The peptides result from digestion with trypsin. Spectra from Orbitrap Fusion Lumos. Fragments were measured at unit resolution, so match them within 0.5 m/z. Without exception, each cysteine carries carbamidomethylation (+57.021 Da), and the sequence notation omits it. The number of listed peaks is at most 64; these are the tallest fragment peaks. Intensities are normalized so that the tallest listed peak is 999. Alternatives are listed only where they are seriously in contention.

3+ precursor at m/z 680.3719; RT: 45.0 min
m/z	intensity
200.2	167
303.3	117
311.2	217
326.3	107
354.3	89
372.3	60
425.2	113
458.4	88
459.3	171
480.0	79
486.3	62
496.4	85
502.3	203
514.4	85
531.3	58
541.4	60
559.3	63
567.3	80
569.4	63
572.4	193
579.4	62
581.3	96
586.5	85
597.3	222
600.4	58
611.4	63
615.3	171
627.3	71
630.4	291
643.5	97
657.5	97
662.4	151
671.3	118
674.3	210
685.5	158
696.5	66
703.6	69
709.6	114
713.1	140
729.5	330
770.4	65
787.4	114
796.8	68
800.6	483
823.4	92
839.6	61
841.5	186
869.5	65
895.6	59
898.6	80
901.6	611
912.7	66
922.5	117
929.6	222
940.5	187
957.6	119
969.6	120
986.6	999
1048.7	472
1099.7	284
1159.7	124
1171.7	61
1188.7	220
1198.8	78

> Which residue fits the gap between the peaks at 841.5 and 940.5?
The step is 99.0; valine (V) has residue mass 99.1 and matches it.

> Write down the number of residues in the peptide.
Peptide length = 19 residues.

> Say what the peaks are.
502.3: y4+
630.4: y5+
729.5: y6+
800.6: y7+
929.6: y8+
986.6: y9+
1099.7: y10+
1198.8: y11+
713.1: y13++
372.3: b3+
514.4: b5+
615.3: b6+
841.5: b8+
940.5: b9+
912.7: y8-NH3+
541.4: y10-H2O++
354.3: b3-H2O+
425.2: b4-H2O+
496.4: b5-H2O+
597.3: b6-H2O+
823.4: b8-H2O+
922.5: b9-H2O+
611.4: b12-H2O++
696.5: b14-H2O++
486.3: a5+

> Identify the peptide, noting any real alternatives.
EELAATPEVIGEAVQTILR (prob. 99%)

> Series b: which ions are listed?
b3, b5, b6, b8 and b9.

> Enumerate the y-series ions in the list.
y4, y5, y6, y7, y8, y9, y10, y11 and y13.

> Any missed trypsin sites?
Zero.